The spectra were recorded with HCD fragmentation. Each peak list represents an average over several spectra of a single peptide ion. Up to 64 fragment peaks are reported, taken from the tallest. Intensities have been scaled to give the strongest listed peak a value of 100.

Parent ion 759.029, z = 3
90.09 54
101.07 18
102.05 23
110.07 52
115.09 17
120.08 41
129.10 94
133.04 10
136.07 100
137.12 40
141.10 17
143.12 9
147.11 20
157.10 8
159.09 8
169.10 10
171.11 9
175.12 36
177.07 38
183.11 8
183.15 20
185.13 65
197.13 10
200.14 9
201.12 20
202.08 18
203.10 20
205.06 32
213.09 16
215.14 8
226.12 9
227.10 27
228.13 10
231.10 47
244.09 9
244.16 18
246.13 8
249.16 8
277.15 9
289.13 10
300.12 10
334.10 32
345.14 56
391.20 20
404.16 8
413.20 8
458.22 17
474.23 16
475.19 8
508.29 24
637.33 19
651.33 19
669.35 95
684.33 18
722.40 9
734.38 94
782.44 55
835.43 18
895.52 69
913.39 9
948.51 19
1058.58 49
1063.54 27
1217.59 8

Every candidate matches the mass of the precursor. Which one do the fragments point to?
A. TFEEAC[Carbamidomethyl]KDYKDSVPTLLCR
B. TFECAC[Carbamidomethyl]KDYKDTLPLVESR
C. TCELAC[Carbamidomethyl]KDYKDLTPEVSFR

Candidate C: TCELAC[Carbamidomethyl]KDYKDLTPEVSFR. Matched fragment ions of the b and y series: 1 for A, 3 for B and 9 for C.

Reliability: 99%
Peaks accounted for: 175.12 y1, 508.29 y4, 637.33 y5, 734.38 y6, 835.43 y7, 948.51 y8, 1063.54 y9, 205.06 b2, 334.10 b3, 177.07 a2, 404.16 int C[Carbamidomethyl]KD, 413.20 int PEVS, 475.19 int AC[Carbamidomethyl]KD, 102.05 E immonium, 120.08 F immonium, 133.04 C(cam) immonium, 136.07 Y immonium